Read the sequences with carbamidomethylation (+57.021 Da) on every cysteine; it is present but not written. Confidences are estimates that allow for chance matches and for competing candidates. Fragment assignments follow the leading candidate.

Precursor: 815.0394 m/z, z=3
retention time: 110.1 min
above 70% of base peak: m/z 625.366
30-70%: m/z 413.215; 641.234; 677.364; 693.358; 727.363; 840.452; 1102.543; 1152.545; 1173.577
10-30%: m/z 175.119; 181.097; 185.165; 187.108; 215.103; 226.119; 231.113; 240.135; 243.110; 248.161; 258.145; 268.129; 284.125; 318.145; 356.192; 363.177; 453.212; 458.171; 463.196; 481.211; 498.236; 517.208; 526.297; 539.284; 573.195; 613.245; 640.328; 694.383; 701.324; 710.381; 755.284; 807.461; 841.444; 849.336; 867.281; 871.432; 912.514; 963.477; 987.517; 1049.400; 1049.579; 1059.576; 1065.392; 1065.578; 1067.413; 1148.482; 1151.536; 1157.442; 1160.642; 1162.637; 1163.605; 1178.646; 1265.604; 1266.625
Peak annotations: 248.161 [y2], 539.284 [y4], 640.328 [y5], 727.363 [y6], 840.452 [y7], 987.517 [y8], 1102.543 [y9], 1173.577 [y10], 231.113 [b2], 318.145 [b3], 481.211 [b4], 641.234 [b5], 1157.442 [b10], 463.196 [b4-H2O], 453.212 [a4], 613.245 [a5], 517.208 [internal-PTTCG]
Ranked matches:
  [Delta:H(2)C(2)]-FGSYCPTTCGIADFLSTYQTK	highly likely
Theoretical neutral mass: 2442.0872 Da | Mass error: +3.8 ppm | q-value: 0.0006 | Organism: Homo sapiens | Precursor neutral mass: 2442.096 Da | Stretches of unproven order: F1-G2, P6-G10, Y18-Q19, T20-K21

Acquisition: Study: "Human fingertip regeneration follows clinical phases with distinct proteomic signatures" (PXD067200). The origin of the sample is Homo sapiens. The sample: material: wound fluid; clinical group: fingertip amputation wound; treatment: silicone finger cap. For digestion, trypsin was used. MS used: Q Exactive HF.